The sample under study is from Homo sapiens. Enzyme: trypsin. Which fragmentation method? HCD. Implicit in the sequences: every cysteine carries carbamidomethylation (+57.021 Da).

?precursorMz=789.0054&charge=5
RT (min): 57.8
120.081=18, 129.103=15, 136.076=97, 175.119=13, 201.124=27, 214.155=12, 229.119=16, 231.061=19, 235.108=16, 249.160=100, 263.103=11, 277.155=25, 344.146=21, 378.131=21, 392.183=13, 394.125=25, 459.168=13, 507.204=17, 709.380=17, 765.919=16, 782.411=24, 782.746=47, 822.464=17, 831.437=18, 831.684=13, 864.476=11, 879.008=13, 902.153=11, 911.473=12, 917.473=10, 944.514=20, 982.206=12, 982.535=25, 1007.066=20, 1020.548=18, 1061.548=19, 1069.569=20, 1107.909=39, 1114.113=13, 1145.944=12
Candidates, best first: {"LYDDIDFDIEEFAKDVGAQILLHSHKKDILM[+15.9949]HR": "90%"}
Calculated monoisotopic mass: 3939.9829 Da
Species: Homo sapiens
Identified fragments:
mz,ion
120.081,imm(F)
136.076,imm(Y)
175.119,y1
201.124,internal-DI-CO
229.119,internal-DI
231.061,internal-DD
235.108,internal-DF-CO
249.160,a2
263.103,internal-DF
277.155,b2
344.146,internal-DDI
378.131,internal-DFD
392.183,b3
394.125,internal-YDD
507.204,b4
709.380,y11++
765.919,y12++
822.464,y13++
879.008,y14++
911.473,y7-NH3
944.514,y24+++
982.206,y25+++
982.535,y25+++ M+1
1007.066,y17++
1020.548,y26+++
1069.569,y27+++
1107.909,y28+++
1114.113,y19++